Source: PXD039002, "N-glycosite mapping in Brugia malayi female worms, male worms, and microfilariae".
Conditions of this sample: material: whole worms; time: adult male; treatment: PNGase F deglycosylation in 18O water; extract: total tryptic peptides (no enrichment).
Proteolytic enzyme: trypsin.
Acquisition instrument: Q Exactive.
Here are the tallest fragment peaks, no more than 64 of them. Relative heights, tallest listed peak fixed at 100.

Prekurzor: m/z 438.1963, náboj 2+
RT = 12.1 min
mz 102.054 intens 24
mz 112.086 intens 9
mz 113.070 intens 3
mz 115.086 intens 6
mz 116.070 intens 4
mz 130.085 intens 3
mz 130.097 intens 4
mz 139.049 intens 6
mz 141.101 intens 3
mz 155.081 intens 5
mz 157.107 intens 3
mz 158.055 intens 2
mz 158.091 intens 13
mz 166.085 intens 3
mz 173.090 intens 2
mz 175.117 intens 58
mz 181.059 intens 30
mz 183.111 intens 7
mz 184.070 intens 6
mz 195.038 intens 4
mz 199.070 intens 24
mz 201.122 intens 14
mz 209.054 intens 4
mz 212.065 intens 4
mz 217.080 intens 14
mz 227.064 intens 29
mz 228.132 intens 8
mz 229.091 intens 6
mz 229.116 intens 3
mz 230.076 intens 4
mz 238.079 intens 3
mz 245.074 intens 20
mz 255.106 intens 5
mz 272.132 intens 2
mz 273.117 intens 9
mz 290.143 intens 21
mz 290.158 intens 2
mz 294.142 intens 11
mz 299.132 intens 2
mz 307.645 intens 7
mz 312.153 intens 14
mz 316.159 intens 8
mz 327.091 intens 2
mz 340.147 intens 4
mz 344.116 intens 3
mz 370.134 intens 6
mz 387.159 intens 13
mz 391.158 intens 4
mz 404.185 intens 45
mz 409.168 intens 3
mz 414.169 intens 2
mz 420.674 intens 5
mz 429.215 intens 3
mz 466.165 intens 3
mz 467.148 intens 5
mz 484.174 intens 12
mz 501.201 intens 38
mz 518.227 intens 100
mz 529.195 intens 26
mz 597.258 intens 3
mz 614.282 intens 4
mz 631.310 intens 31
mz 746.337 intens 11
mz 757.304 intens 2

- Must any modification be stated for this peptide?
  None to report.

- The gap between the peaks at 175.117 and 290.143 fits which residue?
  For a gap of 115.026, the match is aspartate (D), with residue mass 115.027.

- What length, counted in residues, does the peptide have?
  It contains 7 residues.

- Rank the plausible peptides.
  EDINNDR
How sure: near certain

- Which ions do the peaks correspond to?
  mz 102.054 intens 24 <a1>
mz 112.086 intens 9 <Imm-R-NH3>
mz 113.070 intens 3 <unassigned>
mz 115.086 intens 6 <unassigned>
mz 116.070 intens 4 <unassigned>
mz 130.085 intens 3 <unassigned>
mz 130.097 intens 4 <unassigned>
mz 139.049 intens 6 <unassigned>
mz 141.101 intens 3 <unassigned>
mz 155.081 intens 5 <unassigned>
mz 157.107 intens 3 <y1-H2O>
mz 158.055 intens 2 <unassigned>
mz 158.091 intens 13 <y1-NH3>
mz 166.085 intens 3 <unassigned>
mz 173.090 intens 2 <unassigned>
mz 175.117 intens 58 <y1>
mz 181.059 intens 30 <unassigned>
mz 183.111 intens 7 <unassigned>
mz 184.070 intens 6 <unassigned>
mz 195.038 intens 4 <unassigned>
mz 199.070 intens 24 <unassigned>
mz 201.122 intens 14 <internal DI-CO>
mz 209.054 intens 4 <unassigned>
mz 212.065 intens 4 <unassigned>
mz 217.080 intens 14 <a2>
mz 227.064 intens 29 <b2-H2O>
mz 228.132 intens 8 <internal IN>
mz 229.091 intens 6 <internal NN>
mz 229.116 intens 3 <internal DI>
mz 230.076 intens 4 <internal ND>
mz 238.079 intens 3 <unassigned>
mz 245.074 intens 20 <b2>
mz 255.106 intens 5 <unassigned>
mz 272.132 intens 2 <y2-H2O>
mz 273.117 intens 9 <y2-NH3>
mz 290.143 intens 21 <y2>
mz 290.158 intens 2 <unassigned>
mz 294.142 intens 11 <unassigned>
mz 299.132 intens 2 <unassigned>
mz 307.645 intens 7 <y5-NH3++>
mz 312.153 intens 14 <unassigned>
mz 316.159 intens 8 <y5++>
mz 327.091 intens 2 <unassigned>
mz 340.147 intens 4 <b3-H2O>
mz 344.116 intens 3 <internal NND>
mz 370.134 intens 6 <unassigned>
mz 387.159 intens 13 <y3-NH3>
mz 391.158 intens 4 <unassigned>
mz 404.185 intens 45 <y3>
mz 409.168 intens 3 <unassigned>
mz 414.169 intens 2 <unassigned>
mz 420.674 intens 5 <unassigned>
mz 429.215 intens 3 <unassigned>
mz 466.165 intens 3 <unassigned>
mz 467.148 intens 5 <unassigned>
mz 484.174 intens 12 <unassigned>
mz 501.201 intens 38 <y4-NH3>
mz 518.227 intens 100 <y4>
mz 529.195 intens 26 <unassigned>
mz 597.258 intens 3 <unassigned>
mz 614.282 intens 4 <y5-NH3>
mz 631.310 intens 31 <y5>
mz 746.337 intens 11 <y6>
mz 757.304 intens 2 <unassigned>

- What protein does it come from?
  Major sperm protein (A0A5S6PMP6), residues 83 to 89 (not unique: other genes encoding it, 3).

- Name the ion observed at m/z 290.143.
  Ion: y2. m/z: 290.143. Corresponds to the last 2 residues (DR), charge 1+.